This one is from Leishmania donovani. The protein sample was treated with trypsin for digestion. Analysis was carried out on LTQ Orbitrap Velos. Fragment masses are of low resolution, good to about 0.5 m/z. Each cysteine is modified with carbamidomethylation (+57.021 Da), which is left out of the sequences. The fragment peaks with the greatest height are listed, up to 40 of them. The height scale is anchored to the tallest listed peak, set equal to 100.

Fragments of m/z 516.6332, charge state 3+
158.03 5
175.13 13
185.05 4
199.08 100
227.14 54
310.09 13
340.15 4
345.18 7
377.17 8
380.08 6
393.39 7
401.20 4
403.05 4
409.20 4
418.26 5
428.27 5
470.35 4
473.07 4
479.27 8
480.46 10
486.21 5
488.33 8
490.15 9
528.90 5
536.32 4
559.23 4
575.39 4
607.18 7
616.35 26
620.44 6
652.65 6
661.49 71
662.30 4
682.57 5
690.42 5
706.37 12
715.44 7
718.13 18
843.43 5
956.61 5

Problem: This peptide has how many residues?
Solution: Its length is 14 residues.

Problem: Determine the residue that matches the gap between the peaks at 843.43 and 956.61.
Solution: The gap comes to 113.18. The residue that fits is leucine or isoleucine (L/I), residue mass 113.08.

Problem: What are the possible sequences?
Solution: LLGNGHIQVPCIVK
Confidence: 0.99

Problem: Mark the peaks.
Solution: 199.08 a2 | 227.14 b2 | 575.39 b6-NH3 | 616.35 y5 | 661.49 y12 2+ | 715.44 y6 | 718.13 y13 2+ | 843.43 y7 | 956.61 y8